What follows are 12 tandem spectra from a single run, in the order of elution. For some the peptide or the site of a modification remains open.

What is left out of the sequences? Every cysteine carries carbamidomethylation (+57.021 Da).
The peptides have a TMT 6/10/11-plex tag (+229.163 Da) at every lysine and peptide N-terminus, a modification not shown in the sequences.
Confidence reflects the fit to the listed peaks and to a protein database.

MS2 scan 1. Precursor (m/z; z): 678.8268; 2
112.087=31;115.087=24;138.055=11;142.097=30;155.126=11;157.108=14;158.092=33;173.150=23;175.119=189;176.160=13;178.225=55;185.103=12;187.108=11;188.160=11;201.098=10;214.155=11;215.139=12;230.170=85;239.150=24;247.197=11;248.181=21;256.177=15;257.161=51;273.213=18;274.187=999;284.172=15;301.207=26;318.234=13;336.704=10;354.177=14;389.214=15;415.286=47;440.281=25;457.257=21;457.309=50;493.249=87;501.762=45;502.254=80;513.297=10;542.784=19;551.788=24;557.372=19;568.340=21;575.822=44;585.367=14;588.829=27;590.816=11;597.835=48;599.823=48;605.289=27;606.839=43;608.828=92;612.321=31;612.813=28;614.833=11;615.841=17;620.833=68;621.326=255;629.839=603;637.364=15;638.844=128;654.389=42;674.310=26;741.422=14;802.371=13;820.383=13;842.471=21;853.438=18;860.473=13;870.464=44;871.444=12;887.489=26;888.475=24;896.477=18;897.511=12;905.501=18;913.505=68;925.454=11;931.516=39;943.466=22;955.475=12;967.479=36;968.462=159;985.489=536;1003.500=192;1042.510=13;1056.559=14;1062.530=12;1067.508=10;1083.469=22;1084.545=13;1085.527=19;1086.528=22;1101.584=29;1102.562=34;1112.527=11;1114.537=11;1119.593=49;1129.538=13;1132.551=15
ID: ARQS(+79.97)SEDVR
Probability: 90%
Other candidates: ARQSS(+79.97)EDVR (confidence 5%)
Localization is not certain.
Peak assignments, taking the likeliest candidate: y1 at 175.119, y2 at 274.187, y3 at 389.214, y5 at 605.289, b1 at 301.207, b2 at 457.309, b3 at 585.367, b7 at 1083.469, y1-H2O at 157.108, y1-NH3 at 158.092, y2-H2O at 256.177, y2-NH3 at 257.161, y6-H3PO4 at 674.310, y7-H3PO4 at 802.371, b2-NH3 at 440.281, b3-NH3 at 568.340, b4-H3PO4 at 654.389, b5-H3PO4 at 741.422, b6-H3PO4 at 870.464, b7-H3PO4 at 985.489, b7-H3PO4^2+ at 493.249, b8-H3PO4^2+ at 542.784, a1 at 273.213, a3 at 557.372, prec-H3PO4^2+ at 629.839, R-NH3 immonium at 112.087, intact tag at 230.170

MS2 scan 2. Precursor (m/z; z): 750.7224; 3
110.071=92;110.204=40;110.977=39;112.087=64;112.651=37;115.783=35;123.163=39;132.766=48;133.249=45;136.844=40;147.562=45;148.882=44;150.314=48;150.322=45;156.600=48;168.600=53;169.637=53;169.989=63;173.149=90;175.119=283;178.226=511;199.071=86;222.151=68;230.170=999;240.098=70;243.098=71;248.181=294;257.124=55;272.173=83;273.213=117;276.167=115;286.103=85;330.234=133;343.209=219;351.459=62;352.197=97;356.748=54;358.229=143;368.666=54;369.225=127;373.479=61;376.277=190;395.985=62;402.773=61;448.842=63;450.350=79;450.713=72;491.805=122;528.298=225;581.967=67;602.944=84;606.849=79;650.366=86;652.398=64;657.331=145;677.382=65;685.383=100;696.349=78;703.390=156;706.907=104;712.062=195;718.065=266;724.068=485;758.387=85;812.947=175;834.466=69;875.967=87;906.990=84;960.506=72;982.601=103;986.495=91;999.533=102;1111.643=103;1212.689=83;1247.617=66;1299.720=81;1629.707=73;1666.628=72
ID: QTS(+79.97)PDISTEGAQKPPR
Probability: 85%
Other candidates: QT(+79.97)SPDISTEGAQKPPR (confidence 10%)
Localization is not certain.
Peak assignments, taking the likeliest candidate: y1 at 175.119, y2 at 272.173, y3 at 369.225, y7 at 982.601, y7^2+ at 491.805, y8 at 1111.643, y9 at 1212.689, y9^2+ at 606.849, y10 at 1299.720, y10^2+ at 650.366, y11^2+ at 706.907, y13^2+ at 812.947, b1 at 358.229, y3-NH3 at 352.197, b3-H3PO4 at 528.298, a1 at 330.234, prec-H3PO4^3+ at 718.065, internal GAQ at 257.124, R-NH3 immonium at 112.087, intact tag at 230.170

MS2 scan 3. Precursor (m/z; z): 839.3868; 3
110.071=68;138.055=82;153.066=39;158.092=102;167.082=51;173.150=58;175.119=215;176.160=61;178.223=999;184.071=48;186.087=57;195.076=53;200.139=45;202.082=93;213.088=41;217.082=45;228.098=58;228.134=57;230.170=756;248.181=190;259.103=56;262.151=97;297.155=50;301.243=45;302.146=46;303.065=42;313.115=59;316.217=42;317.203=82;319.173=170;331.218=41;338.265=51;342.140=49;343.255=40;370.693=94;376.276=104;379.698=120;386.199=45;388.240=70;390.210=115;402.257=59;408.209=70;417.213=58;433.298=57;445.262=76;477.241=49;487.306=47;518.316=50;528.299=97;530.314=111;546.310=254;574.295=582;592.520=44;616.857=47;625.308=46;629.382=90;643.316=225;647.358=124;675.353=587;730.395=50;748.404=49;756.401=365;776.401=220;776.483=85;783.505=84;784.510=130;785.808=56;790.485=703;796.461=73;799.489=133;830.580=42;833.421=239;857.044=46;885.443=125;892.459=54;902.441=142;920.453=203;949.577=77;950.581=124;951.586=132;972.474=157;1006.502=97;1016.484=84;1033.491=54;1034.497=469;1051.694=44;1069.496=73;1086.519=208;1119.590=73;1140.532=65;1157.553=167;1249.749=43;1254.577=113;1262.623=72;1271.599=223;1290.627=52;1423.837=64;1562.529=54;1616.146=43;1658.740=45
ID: SAGTETGSNINANSELS(+79.97)PSAGSR
Probability: 99%
Peak assignments: y1 at 175.119, y2 at 262.151, y3 at 319.173, y4 at 390.210, y5 at 477.241, y6 at 574.295, b1 at 317.203, b2 at 388.240, b3 at 445.262, b4 at 546.310, b5 at 675.353, b6 at 776.401, b7 at 833.421, b8 at 920.453, b9 at 1034.497, y1-NH3 at 158.092, y3-NH3 at 302.146, y7-H3PO4 at 643.316, y8-H3PO4 at 756.401, y9-H3PO4 at 885.443, y10-H3PO4 at 972.474, y11-H3PO4 at 1086.519, y12-H3PO4 at 1157.553, y13-H3PO4 at 1271.599, b4-H2O at 528.299, b8-H2O at 902.441, b9-H2O at 1016.484, a4 at 518.316, a5 at 647.358, a6 at 748.404, a8 at 892.459, a9 at 1006.502, internal SN-H2O at 184.071, internal NA at 186.087, internal NI-CO at 200.139, internal SN at 202.082, internal SE at 217.082, internal NI at 228.134, internal GSN at 259.103, intact tag at 230.170

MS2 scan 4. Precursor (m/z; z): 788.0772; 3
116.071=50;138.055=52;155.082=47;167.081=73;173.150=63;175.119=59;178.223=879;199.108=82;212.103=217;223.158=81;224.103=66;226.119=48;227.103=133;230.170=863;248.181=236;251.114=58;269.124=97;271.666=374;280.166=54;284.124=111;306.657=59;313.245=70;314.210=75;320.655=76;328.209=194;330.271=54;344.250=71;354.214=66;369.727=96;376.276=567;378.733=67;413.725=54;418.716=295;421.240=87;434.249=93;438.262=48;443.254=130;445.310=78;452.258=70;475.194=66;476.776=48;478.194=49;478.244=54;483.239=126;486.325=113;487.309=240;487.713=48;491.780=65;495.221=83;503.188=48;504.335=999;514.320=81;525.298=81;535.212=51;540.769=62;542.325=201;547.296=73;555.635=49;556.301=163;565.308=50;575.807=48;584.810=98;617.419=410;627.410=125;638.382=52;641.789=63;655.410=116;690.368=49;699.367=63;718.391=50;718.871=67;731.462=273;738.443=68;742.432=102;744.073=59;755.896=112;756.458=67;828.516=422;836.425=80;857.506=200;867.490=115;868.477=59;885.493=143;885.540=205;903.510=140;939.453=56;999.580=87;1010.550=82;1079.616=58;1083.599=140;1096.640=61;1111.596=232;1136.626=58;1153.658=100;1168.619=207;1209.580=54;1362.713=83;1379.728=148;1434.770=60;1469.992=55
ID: RSS(+79.97)ITEPEGPNGPNIQK
Probability: 75%
Other candidates: RS(+79.97)SITEPEGPNGPNIQK (confidence 20%)
Localization is not certain.
Peak assignments, taking the likeliest candidate: y1 at 376.276, y2 at 504.335, y3 at 617.419, y4 at 731.462, y5 at 828.516, y6 at 885.540, y7 at 999.580, y8 at 1096.640, y9 at 1153.658, b3^2+ at 320.655, b7^2+ at 540.769, b8 at 1209.580, y2-H2O at 486.325, y2-NH3 at 487.309, y9-NH3 at 1136.626, y11-NH3 at 1362.713, b3-H3PO4 at 542.325, b3-H3PO4^2+ at 271.666, b4-H3PO4 at 655.410, b4-H3PO4^2+ at 328.209, b5-H3PO4 at 756.458, b5-H2O at 836.425, b5-H3PO4^2+ at 378.733, b5-H2O^2+ at 418.716, b6-H3PO4 at 885.493, b6-H3PO4^2+ at 443.254, b6-H2O^2+ at 483.239, b7-H3PO4^2+ at 491.780, b8-H3PO4 at 1111.596, b8-H3PO4^2+ at 556.301, b9-H3PO4 at 1168.619, b9-H3PO4^2+ at 584.810, b12-H3PO4^2+ at 718.871, a2 at 445.310, internal GP at 155.082, internal EP-CO at 199.108, internal PN at 212.103, internal EP at 227.103, internal GPN at 269.124, internal PEG at 284.124, internal PEGPN at 495.221, intact tag at 230.170

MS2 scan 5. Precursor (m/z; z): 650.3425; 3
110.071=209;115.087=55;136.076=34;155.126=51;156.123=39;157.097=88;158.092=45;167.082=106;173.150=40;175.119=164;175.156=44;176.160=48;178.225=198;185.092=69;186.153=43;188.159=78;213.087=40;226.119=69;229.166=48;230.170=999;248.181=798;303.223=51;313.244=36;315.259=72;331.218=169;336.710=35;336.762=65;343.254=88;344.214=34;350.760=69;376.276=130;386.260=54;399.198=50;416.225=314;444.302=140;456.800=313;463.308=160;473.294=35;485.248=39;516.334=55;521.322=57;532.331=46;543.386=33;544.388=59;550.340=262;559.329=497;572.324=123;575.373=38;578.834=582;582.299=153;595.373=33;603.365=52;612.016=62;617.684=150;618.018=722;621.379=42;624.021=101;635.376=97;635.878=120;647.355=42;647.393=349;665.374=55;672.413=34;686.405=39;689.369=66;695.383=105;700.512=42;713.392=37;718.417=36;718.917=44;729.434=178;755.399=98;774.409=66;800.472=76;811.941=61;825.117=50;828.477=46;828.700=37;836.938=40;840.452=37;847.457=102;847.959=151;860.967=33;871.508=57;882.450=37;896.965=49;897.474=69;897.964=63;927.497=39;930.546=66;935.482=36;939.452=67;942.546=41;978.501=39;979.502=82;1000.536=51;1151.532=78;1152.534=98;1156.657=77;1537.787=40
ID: IKPDEDLPS(+79.97)PGSR
Probability: 99%
Peak assignments: y1 at 175.119, y4 at 416.225, b1 at 343.254, b2 at 700.512, b2^2+ at 350.760, b4^2+ at 456.800, b5^2+ at 521.322, b6 at 1156.657, b6^2+ at 578.834, b7^2+ at 635.376, y1-NH3 at 158.092, y4-NH3 at 399.198, y5-H3PO4 at 485.248, y6-H3PO4 at 582.299, y7-H3PO4 at 695.383, y9-H3PO4 at 939.452, y11-H3PO4 at 1151.532, b9-H3PO4^2+ at 718.417, a1 at 315.259, prec-H3PO4^3+ at 617.684, intact tag at 230.170, b7^2+ iso1 at 635.878, b9-H3PO4^2+ iso1 at 718.917, y11-H3PO4 iso1 at 1152.534

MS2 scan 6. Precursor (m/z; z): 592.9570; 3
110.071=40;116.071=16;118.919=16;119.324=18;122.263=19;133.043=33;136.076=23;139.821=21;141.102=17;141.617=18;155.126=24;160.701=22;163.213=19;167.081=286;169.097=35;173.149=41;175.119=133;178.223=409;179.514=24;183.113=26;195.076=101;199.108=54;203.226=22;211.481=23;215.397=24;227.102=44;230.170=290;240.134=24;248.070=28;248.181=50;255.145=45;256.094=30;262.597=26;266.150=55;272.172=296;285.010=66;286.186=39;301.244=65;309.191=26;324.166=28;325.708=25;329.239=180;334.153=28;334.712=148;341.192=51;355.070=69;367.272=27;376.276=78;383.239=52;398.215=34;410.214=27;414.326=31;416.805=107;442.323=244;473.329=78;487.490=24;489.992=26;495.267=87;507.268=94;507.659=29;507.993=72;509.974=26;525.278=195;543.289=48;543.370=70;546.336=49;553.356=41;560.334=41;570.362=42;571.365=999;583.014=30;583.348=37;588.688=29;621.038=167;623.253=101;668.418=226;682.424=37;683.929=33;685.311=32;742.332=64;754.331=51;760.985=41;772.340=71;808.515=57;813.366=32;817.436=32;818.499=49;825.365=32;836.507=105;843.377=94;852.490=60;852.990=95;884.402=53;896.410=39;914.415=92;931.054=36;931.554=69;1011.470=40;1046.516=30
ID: VIEPPAASCPSS(+79.97)PR
Probability: 95%
Peak assignments: y1 at 175.119, y2 at 272.172, y5 at 623.253, b1 at 329.239, b2 at 442.323, b3 at 571.365, b4 at 668.418, b6 at 836.507, y2-NH3 at 255.145, y3-H3PO4 at 341.192, y5-H3PO4 at 525.278, y6-H3PO4 at 685.311, y7-H3PO4 at 772.340, y8-H3PO4 at 843.377, y9-H3PO4 at 914.415, y10-H3PO4 at 1011.470, b3-H2O at 553.356, b6-H2O at 818.499, a1 at 301.244, a2 at 414.326, a3 at 543.370, a6 at 808.515, internal PA-CO at 141.102, internal PA at 169.097, internal EP-CO at 199.108, internal EP at 227.102, internal PAA at 240.134, internal SC at 248.070, internal PPA at 266.150, C(cam) immonium at 133.043, intact tag at 230.170

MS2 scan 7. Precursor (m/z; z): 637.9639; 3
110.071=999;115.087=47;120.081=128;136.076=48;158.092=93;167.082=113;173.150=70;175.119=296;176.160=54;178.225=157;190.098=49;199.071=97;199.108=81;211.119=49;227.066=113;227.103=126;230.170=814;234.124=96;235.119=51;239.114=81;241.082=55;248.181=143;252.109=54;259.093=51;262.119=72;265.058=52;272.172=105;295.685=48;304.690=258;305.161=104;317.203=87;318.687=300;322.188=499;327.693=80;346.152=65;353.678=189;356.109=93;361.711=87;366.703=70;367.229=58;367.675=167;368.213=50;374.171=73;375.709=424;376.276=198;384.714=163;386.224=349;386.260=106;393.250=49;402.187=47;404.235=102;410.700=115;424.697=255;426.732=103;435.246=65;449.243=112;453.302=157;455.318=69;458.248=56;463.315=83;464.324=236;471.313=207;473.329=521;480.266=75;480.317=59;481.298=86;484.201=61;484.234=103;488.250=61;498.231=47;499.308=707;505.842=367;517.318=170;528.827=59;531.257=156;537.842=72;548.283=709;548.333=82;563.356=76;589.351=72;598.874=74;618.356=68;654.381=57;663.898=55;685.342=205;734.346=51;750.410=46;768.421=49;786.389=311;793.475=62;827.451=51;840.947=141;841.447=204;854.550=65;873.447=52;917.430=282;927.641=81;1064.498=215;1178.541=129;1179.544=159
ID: SS(+79.97)IHNFMTHPEFR
Probability: 95%
Other candidates: S(+79.97)SIHNFMTHPEFR (confidence 5%)
Localization is not certain.
Peak assignments, taking the likeliest candidate: y1 at 175.119, y2 at 322.188, y4 at 548.283, y5 at 685.342, y6 at 786.389, y7 at 917.430, y8 at 1064.498, y9 at 1178.541, b1 at 317.203, b2 at 484.201, b4 at 734.346, b4^2+ at 367.675, b5^2+ at 424.697, b6^2+ at 498.231, y1-NH3 at 158.092, y2-NH3 at 305.161, y4-NH3 at 531.257, b2-H3PO4 at 386.224, b3-H3PO4 at 499.308, b4-H3PO4^2+ at 318.687, b5-H3PO4 at 750.410, b5-H3PO4^2+ at 375.709, b6-H3PO4^2+ at 449.243, internal PE-CO at 199.108, internal TH-CO at 211.119, internal PE at 227.103, internal NF-CO at 234.124, internal HP at 235.119, internal TH at 239.114, internal HN at 252.109, internal NF at 262.119, internal PEF at 374.171, H immonium at 110.071, F immonium at 120.081, intact tag at 230.170, y9 iso1 at 1179.544

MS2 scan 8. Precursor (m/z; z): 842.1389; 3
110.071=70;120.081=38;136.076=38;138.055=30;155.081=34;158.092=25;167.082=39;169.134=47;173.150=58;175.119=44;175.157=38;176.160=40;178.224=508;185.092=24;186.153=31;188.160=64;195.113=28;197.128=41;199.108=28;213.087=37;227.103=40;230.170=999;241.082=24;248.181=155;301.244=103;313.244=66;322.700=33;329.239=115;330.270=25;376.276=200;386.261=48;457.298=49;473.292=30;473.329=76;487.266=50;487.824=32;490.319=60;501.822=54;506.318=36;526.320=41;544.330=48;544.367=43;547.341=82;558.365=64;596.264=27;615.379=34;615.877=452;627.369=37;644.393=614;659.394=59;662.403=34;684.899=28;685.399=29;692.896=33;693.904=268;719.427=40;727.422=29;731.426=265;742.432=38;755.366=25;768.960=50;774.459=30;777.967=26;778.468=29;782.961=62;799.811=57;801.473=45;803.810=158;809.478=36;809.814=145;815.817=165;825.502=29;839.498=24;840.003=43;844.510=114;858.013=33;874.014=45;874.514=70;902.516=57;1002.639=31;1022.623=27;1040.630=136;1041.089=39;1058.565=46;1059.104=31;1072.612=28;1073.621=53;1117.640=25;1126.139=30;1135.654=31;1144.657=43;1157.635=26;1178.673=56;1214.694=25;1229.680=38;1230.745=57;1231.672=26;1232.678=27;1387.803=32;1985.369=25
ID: VGASTKLDSS(+79.97)PVLSPGNK
Probability: 98%
Peak assignments: y1 at 376.276, y2 at 490.319, y3 at 547.341, y4 at 644.393, y4^2+ at 322.700, y5 at 731.426, y6 at 844.510, y8 at 1040.630, b1 at 329.239, b2 at 386.261, b3 at 457.298, b4 at 544.330, b6 at 1002.639, b6^2+ at 501.822, b7^2+ at 558.365, b8 at 1230.745, b8^2+ at 615.877, b9^2+ at 659.394, y2-NH3 at 473.292, y8-H2O at 1022.623, b4-H2O at 526.320, b5-H2O at 627.369, b10-H3PO4^2+ at 693.904, b11-H3PO4^2+ at 742.432, a1 at 301.244, prec-H3PO4^3+ at 809.478, intact tag at 230.170

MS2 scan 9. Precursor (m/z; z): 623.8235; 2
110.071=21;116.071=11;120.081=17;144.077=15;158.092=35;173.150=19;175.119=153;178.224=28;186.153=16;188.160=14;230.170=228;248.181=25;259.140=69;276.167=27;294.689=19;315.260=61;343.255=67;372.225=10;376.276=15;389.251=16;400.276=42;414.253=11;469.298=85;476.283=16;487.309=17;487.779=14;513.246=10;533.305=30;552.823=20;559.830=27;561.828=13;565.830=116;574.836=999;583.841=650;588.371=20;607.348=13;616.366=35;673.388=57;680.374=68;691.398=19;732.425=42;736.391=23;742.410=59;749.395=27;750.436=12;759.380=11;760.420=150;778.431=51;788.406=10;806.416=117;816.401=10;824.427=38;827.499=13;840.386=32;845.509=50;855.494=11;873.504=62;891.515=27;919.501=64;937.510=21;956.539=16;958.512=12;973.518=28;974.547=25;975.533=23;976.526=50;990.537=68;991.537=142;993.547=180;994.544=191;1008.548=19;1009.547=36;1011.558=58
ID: LGS(+79.97)FGSITR
Probability: 99%
Peak assignments: y1 at 175.119, y2 at 276.167, y3 at 389.251, y4 at 476.283, y5 at 533.305, y6 at 680.374, b1 at 343.255, b2 at 400.276, y1-NH3 at 158.092, y2-NH3 at 259.140, y3-NH3 at 372.225, y7-H3PO4 at 749.395, y8-H3PO4 at 806.416, b3-H3PO4 at 469.298, b4-H3PO4 at 616.366, b5-H3PO4 at 673.388, b6-H3PO4 at 760.420, b6-H2O at 840.386, b7-H3PO4 at 873.504, b8-H3PO4 at 974.547, a1 at 315.260, prec-H3PO4^2+ at 574.836, F immonium at 120.081, intact tag at 230.170

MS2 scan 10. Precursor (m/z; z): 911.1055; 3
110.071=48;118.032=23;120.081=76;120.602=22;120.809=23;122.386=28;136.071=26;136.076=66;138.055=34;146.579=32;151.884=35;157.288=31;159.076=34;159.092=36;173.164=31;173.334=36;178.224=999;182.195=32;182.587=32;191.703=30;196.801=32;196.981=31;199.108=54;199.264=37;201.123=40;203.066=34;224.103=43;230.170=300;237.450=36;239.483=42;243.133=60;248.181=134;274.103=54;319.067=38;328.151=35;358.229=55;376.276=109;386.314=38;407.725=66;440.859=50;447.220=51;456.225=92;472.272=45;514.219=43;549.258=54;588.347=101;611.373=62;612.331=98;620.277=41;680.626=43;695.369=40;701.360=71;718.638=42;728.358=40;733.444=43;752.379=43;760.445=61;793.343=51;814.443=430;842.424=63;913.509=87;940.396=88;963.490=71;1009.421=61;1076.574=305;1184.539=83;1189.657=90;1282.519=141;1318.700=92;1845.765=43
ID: QNS(+79.97)ATESADSIEIYVPEAQTRL
Probability: 85%
Peak assignments: y5 at 588.347, y7 at 814.443, y7^2+ at 407.725, y8 at 913.509, y9 at 1076.574, y10 at 1189.657, y11 at 1318.700, b1 at 358.229, b2 at 472.272, b6 at 940.396, b4-H3PO4 at 612.331, b5-H2O at 793.343, b6-H3PO4 at 842.424, b7-H2O at 1009.421, b10-H2O at 1282.519, internal SAD at 274.103, Y immonium at 136.076, intact tag at 230.170

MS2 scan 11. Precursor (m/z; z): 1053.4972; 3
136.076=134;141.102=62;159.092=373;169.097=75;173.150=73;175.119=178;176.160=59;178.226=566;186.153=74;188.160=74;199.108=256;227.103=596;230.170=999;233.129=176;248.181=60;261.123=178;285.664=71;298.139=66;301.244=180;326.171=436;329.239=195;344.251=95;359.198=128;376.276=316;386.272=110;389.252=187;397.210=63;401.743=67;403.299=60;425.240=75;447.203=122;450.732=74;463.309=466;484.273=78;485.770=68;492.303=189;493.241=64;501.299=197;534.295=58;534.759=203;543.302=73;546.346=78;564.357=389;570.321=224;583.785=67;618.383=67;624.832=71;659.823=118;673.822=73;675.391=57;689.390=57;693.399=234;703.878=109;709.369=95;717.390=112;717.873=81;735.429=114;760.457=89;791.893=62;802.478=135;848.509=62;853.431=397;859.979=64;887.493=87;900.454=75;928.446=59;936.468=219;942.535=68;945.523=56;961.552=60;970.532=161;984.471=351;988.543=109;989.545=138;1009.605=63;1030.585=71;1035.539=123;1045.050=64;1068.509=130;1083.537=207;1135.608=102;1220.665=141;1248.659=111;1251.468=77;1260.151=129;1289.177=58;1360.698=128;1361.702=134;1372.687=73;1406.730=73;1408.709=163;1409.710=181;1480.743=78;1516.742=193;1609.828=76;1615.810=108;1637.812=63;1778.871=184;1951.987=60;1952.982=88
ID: RDS(+79.97)FIGTPYWM(+15.99)APEVVMCETSK
Probability: 99%
Peak assignments: y1 at 376.276, y2 at 463.309, y3 at 564.357, y4 at 693.399, y5 at 853.431, y6 at 984.471, y7 at 1083.537, y10 at 1408.709, b1 at 386.272, b2 at 501.299, b5 at 928.446, b6^2+ at 493.241, b9^2+ at 673.822, y3-H2O at 546.346, y4-H2O at 675.391, b2-NH3 at 484.273, b3-H3PO4 at 570.321, b3-H3PO4^2+ at 285.664, b4-H3PO4 at 717.390, b4-H3PO4^2+ at 359.198, b6-H3PO4 at 887.493, b7-H3PO4 at 988.543, b7-H2O at 1068.509, b7-H2O^2+ at 534.759, b8-H3PO4^2+ at 543.302, b9-H3PO4 at 1248.659, b9-H3PO4^2+ at 624.832, b10-H3PO4^2+ at 717.873, a5 at 900.454, internal APE at 298.139, internal PEV at 326.171, internal APEV at 397.210, internal PEVV at 425.240, internal PYW at 447.203, Y immonium at 136.076, W immonium at 159.092, intact tag at 230.170, y10 iso1 at 1409.710

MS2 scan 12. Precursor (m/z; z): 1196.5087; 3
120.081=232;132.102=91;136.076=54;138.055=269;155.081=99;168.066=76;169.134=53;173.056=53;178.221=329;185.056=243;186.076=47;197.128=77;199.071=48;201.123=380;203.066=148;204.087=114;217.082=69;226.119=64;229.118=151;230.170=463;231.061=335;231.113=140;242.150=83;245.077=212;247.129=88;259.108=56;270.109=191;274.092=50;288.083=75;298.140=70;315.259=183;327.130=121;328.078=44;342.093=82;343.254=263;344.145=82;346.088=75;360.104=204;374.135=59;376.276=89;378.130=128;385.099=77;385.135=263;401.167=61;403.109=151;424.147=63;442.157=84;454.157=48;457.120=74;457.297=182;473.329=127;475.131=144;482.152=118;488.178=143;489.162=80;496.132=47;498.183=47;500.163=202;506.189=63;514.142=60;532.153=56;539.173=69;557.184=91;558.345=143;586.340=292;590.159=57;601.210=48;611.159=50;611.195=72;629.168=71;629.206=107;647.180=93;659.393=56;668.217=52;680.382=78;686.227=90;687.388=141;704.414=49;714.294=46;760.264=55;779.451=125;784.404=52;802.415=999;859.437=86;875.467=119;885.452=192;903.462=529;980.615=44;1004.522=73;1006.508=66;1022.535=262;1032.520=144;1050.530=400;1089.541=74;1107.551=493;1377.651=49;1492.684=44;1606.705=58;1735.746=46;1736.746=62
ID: INETDTFGPGDDDEIQFDDIGDDDEDIDDI
Probability: 90%
Peak assignments: y1 at 132.102, y2 at 247.129, b1 at 343.254, b2 at 457.297, b3 at 586.340, b4 at 687.388, b5 at 802.415, b6 at 903.462, b7 at 1050.530, b8 at 1107.551, b13 at 1606.705, b14 at 1735.746, y2-H2O at 229.118, y3-H2O at 344.145, b5-H2O at 784.404, b6-H2O at 885.452, b7-H2O at 1032.520, b8-H2O at 1089.541, a1 at 315.259, a3 at 558.345, a4 at 659.393, a6 at 875.467, a7 at 1022.535, internal PGD at 270.109, internal GDD at 288.083, internal GPGD at 327.130, internal DDE-H2O at 342.093, internal DDD at 346.088, internal DDE at 360.104, internal FDD at 378.130, internal PGDD at 385.135, internal DDIG at 401.167, internal GDDD at 403.109, internal DDDE at 475.131, internal PGDDD at 500.163, internal QFDD at 506.189, internal PGDDDE at 629.206, F immonium at 120.081, intact tag at 230.170, b14 iso1 at 1736.746

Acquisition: Material from Mus musculus was analysed. Lysis, trypsin digestion, TMT labelling, pooling, Fe-NTA phosphopeptide enrichment; nanoLC C18 180 min gradient on Orbitrap Fusion Lumos, DDA with HCD MS2 in Orbitrap. Sample details: strain: mouse embryonic fibroblasts; material: cells; medium: 25 mM glucose medium; extract: Fe-NTA phosphopeptide enrichment; mixed genotypes: IRE1 knockout and IRE1 knockout with IRE1-HA re-expression. Digestion of the proteins employed trypsin. Fragmentation by HCD; spectra measured on Orbitrap Fusion Lumos.